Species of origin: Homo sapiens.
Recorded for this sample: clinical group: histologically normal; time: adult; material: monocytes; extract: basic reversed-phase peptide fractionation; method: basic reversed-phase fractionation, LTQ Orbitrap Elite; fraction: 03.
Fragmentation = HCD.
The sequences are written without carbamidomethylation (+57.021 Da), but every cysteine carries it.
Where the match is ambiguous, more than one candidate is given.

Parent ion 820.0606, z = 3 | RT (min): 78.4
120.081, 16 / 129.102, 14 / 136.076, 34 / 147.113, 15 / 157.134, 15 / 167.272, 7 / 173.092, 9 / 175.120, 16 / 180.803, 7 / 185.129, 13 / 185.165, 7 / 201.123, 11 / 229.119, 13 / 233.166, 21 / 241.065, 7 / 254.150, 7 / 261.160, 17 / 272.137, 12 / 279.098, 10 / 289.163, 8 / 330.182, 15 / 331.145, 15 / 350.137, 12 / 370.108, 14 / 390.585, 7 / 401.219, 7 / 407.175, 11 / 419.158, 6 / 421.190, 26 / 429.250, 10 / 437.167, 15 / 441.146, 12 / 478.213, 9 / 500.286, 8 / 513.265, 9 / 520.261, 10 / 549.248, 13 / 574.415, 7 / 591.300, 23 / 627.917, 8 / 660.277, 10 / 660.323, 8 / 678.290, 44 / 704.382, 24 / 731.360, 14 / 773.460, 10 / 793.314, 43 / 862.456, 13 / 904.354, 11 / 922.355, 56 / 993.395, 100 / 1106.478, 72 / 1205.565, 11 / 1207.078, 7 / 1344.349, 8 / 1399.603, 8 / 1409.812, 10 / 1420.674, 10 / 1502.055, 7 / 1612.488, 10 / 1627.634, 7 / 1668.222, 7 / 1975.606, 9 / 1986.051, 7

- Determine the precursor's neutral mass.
  2457.160 Da, from (m/z − 1.00728) × 3.

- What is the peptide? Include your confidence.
  IFCVALSAYDLVLAEDEEMNR
Posterior probability: 0.99

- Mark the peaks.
  120.08 = imm F | 136.08 = imm Y | 157.13 = AL-CO internal | 175.12 = y1+ | 185.13 = AL internal | 201.12 = LS internal | 229.12 = DL internal | 233.17 = a2+ | 261.16 = b2+ | 272.14 = y2-NH3+ | 279.10 = YD internal | 289.16 = y2+ | 331.15 = CVA internal | 350.14 = AYD internal | 407.18 = FCV internal | 421.19 = b3+ | 437.17 = SAYD internal | 478.21 = FCVA internal | 520.26 = b4+ | 549.25 = y4+ | 591.30 = b5+ | 660.28 = y5-H2O+ | 678.29 = y5+ | 704.38 = b6+ | 793.31 = y6+ | 862.46 = b8+ | 904.35 = y7-H2O+ | 922.36 = y7+ | 993.40 = y8+ | 1106.48 = y9+ | 1205.57 = y10+